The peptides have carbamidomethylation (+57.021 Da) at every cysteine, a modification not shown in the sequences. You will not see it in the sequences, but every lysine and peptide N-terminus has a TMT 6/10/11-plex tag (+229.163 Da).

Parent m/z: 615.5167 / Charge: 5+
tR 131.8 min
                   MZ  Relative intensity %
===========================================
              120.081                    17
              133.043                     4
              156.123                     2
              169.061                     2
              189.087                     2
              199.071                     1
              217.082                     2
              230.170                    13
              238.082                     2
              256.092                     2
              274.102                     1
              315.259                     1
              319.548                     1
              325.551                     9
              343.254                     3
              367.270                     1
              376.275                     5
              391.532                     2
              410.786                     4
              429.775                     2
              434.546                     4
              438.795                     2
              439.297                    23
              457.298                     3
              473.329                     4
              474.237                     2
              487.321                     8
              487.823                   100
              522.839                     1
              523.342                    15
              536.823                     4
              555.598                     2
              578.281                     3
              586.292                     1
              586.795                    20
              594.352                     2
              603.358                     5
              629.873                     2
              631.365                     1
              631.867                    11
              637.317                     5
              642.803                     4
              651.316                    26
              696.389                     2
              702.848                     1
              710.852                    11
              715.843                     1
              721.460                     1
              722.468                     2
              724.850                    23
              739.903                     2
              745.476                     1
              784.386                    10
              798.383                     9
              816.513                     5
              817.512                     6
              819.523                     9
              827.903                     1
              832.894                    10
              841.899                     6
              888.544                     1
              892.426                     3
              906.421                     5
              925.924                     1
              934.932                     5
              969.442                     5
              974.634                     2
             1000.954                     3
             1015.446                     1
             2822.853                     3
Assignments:
* 376.28 = y1+
* 367.27 = y2++
* 410.79 = y3++
* 439.30 = y4++
* 974.63 = y5+
* 487.82 = y5++
* 325.55 = y5+++
* 523.34 = y6++
* 603.36 = y7++
* 631.87 = y8++
* 696.39 = y9++
* 739.90 = y10++
* 343.25 = b1+
* 457.30 = b2+
* 594.35 = b3+
* 586.80 = b7++
* 391.53 = b7+++
* 651.32 = b8++
* 434.55 = b8+++
* 724.85 = b9++
* 798.38 = b10++
* 841.90 = b11++
* 906.42 = b12++
* 934.93 = b13++
* 578.28 = b7-NH3++
* 642.80 = b8-NH3++
* 715.84 = b9-H2O++
* 832.89 = b11-H2O++
* 925.92 = b13-H2O++
* 315.26 = a1+
* 189.09 = int(SE-CO)
* 199.07 = int(SE-H2O)
* 217.08 = int(SE)
* 256.09 = int(SEG-H2O)
* 274.10 = int(SEG)
* 120.08 = imm(F)
* 133.04 = imm(C(cam))
* 230.17 = cleaved tag
Leading candidate: INHCRFDEFFSEGCAPGSKK (99%)
Mods: only the fixed ones
Monoisotopic mass: 3072.5518 Da
Precursor mass error: -1.5 ppm
Intensity explained: 77%
Species: Homo sapiens
Neutral mass: 3072.547 Da

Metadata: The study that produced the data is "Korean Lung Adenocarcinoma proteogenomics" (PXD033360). The sample derives from Homo sapiens. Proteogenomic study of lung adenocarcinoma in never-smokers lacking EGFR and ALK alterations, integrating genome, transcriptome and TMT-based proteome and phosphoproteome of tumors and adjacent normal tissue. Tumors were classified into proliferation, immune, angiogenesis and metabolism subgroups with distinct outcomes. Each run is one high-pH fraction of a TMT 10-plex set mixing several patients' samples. Sample conditions: material: lung tissue; clinical group: never-smoker lung adenocarcinoma without EGFR or ALK alteration; extract: tryptic peptides, high-pH reversed-phase fraction, global proteome; fraction: 9. The protein sample was treated with trypsin for digestion. MS2 spectra: HCD, acquired on Q Exactive.